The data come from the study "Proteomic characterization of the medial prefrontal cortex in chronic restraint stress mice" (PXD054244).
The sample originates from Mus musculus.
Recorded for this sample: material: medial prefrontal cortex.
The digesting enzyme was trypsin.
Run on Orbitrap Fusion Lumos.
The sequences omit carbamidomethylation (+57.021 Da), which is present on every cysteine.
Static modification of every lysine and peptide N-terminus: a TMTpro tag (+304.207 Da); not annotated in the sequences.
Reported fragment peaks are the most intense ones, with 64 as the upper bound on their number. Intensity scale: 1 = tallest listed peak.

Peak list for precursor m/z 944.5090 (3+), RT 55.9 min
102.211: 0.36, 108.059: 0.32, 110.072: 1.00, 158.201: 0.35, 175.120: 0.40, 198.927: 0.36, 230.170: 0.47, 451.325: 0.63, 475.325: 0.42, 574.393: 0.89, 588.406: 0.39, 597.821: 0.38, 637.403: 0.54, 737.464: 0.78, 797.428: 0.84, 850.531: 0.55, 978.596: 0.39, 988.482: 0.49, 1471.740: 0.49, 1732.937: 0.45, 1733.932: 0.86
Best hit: GLVYIQQTDDSLIHFCWK
Certainty: 0.99
Modifications: only the fixed ones
Explained intensity: 68%
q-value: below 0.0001
Observed mass: 2830.505 Da
Explained peaks: 110.072: H immonium, 451.325: y1+, 475.325: b2+, 574.393: b3+, 597.821: y6++, 637.403: y2+, 737.464: b4+, 797.428: y3+, 850.531: b5+, 978.596: b6+, 1732.937: b13-H2O+, 1733.932: b13-NH3+